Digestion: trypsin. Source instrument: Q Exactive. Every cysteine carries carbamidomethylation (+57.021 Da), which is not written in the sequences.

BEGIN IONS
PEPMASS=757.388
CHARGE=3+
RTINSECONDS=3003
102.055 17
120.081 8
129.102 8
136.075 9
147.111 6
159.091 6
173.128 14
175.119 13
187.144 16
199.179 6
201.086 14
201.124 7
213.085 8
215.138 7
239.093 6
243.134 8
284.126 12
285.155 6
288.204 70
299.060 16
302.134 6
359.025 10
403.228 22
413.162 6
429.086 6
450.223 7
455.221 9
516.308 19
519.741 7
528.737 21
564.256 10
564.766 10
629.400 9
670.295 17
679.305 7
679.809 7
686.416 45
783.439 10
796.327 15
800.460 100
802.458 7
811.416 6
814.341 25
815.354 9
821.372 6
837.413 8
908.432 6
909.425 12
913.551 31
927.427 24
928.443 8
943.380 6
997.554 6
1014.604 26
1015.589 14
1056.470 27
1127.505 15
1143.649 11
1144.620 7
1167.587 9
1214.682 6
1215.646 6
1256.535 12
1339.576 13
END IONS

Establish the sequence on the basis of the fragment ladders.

Converting the precursor at m/z 757.388 (3+) to neutral mass gives 2269.142 Da.

y series read C-terminus first; origin at water plus a proton (19.018):
y1 175.119: +156.101 = R
y2 288.204: +113.085 = L/I
y3 403.228: +115.024 = D
y4 516.308: +113.080 = L/I
y5 629.400: +113.092 = L/I
y6 686.416: +57.016 = G
y7 800.460: +114.044 = N
y8 913.551: +113.091 = L/I
y9 1014.604: +101.053 = T
y10 1143.649: +129.045 = E
y11 1214.682: +71.033 = A
Final y -> MH+: 1055.47 = a gap of unknown composition

b series | from N-terminus | start H+ (1.007):
b? 814.341: +813.334 = a gap of unknown composition
b? 927.427: +113.086 = L/I
b? 1056.470: +129.043 = E
b? 1127.505: +71.035 = A
b? 1256.535: +129.030 = E

These steps get as far as {813.334}LEAETLNGLLDLR, leaving the gaps open. Mass does not tell L from I, so L stands for either.

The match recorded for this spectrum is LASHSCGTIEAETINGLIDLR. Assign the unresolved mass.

813.334: LASHSC[Carbamidomethyl]GT, 813.344 by calculation
Calculated mass 2269.137 Da; observed 2269.142 Da.

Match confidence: 99%
Marked peaks: 175.119: y(1), 288.204: y(2), 403.228: y(3), 516.308: y(4), 629.400: y(5), 686.416: y(6), 800.460: y(7), 913.551: y(8), 1014.604: y(9), 1143.649: y(10), 1214.682: y(11), 814.341: b(8), 927.427: b(9), 1056.470: b(10), 528.737: b(10)++, 1127.505: b(11), 564.256: b(11)++, 1256.535: b(12), 679.305: b(13)++, 821.372: b(16)++, 783.439: y(7)-NH3, 997.554: y(9)-NH3, 796.327: b(8)-H2O, 909.425: b(9)-H2O, 455.221: b(9)-H2O++, 519.741: b(10)-H2O++, 1339.576: b(13)-H2O, 670.295: b(13)-H2O++, 187.144: int(TI-CO), 201.086: int(EA), 215.138: int(TI), 243.134: int(IE), 285.155: int(ING), 302.134: int(AET), 102.055: E immonium, 679.809: b(13)++ isotope